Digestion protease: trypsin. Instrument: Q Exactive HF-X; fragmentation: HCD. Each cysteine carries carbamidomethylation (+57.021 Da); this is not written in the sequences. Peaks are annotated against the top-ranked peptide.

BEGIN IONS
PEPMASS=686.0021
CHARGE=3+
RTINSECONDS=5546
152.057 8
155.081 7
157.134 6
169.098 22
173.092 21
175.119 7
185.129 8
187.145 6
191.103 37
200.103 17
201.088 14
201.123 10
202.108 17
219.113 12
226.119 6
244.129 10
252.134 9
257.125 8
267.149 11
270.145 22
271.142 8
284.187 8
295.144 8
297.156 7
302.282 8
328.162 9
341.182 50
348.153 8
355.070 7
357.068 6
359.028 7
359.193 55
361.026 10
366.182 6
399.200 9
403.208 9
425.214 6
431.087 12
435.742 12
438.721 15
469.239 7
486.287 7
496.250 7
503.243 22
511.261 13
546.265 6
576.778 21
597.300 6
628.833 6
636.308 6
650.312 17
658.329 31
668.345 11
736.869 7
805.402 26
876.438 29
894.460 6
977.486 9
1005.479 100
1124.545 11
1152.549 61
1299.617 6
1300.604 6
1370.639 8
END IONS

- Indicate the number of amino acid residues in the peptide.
  It has 20 residues.

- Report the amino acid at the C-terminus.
  Alanine, i.e. A.

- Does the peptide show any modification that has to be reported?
  The answer is no.

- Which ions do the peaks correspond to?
  y2 +TA 191.103; y4 +PA 359.193; b5 511.261; b6 +F 658.329; b7 +F 805.402; b7^2+ 403.208; b8 +A 876.438; b8^2+ 438.721; b9 +E 1005.479; b9^2+ 503.243; b10 +F 1152.549; b10^2+ 576.778; b11 +F 1299.617; b11^2+ 650.312; y2-H2O 173.092; y3-H2O 244.129; y4-H2O 341.182; y5-H2O 469.239; y7-H2O 597.300; a9 977.486; int. GP 155.081; int. PA 169.098; int. AQ 200.103; int. AE 201.088; int. FA 219.113; int. QP 226.119; int. PAT-H2O 252.134; int. GAQ 257.125; int. FF-CO 267.149; int. PAT 270.145; int. AAGA 271.142; int. FF 295.144; int. AQP 297.156; int. AGAQ 328.162; int. FAE 348.153; int. FFA 366.182

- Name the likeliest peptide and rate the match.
  RAGPEFFAEFFAAGAQPATA, 99%

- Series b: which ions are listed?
  b5, b6, b7, b8, b9, b10 and b11.